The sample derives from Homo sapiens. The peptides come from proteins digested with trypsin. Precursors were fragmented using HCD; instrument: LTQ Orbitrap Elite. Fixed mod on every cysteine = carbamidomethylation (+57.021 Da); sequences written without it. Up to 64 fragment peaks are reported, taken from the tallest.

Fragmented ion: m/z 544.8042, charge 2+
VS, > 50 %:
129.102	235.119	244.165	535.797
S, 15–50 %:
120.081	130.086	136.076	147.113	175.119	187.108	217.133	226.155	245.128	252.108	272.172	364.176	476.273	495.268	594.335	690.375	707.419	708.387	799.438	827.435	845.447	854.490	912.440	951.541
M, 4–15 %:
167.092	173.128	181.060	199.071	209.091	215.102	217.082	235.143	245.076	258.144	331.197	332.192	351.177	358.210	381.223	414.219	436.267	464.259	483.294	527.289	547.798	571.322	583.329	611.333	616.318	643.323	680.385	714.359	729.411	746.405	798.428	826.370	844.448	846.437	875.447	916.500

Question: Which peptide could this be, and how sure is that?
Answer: HPFIVNHPK (99%)

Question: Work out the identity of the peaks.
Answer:
y_1 +K: 147.113
y_2 +P: 244.165
y_3 +H: 381.223
y_6 +IVN: 707.419
y_7 +F: 854.490
y_8 +P: 951.541
y_8++: 476.273
b_2 +HP: 235.119
b_4 +FI: 495.268
b_5 +V: 594.335
b_6 +N: 708.387
b_7 +H: 845.447
y_1-H2O: 129.102
y_1-NH3: 130.086
y_2-H2O: 226.155
b_3-H2O: 364.176
b_6-H2O: 690.375
b_7-H2O: 827.435
b_7-H2O++: 414.219
a_6: 680.385
prec-H2O++: 535.797
internal-PF-CO: 217.133
internal-PF: 245.128
internal-NH: 252.108
internal-VNH: 351.177
internal-PFI: 358.210
internal-IVNH: 464.259
internal-PFIVN: 571.322
imm(F): 120.081

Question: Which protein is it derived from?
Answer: Double-stranded RNA-specific adenosine deaminase (ADAR, P55265), residues 1097 to 1105.